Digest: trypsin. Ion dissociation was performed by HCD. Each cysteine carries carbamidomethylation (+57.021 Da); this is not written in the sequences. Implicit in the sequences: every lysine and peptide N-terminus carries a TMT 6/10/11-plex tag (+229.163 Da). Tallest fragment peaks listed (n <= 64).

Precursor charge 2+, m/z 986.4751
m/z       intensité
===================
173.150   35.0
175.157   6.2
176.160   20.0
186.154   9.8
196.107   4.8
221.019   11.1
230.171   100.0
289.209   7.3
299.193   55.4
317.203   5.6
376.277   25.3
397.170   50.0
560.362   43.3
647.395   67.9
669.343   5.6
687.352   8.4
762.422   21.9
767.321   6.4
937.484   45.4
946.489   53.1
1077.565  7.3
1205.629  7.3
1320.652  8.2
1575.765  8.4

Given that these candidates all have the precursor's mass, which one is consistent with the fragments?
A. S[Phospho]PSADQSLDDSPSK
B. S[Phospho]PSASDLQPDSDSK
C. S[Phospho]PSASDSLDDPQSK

It is A, S[Phospho]PSADQSLDDSPSK. Matched ions (b and y): 10 for A, 4 for B and 4 for C.

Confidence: 99%
Peak identities: 376.28: y1+, 560.36: y3+, 647.40: y4+, 762.42: y5+, 1077.57: y8+, 1205.63: y9+, 1320.65: y10+, 1575.77: y13+, 397.17: b1+, 767.32: b5+, 669.34: b5-H3PO4+, 937.48: precursor-H3PO4++, 230.17: intact tag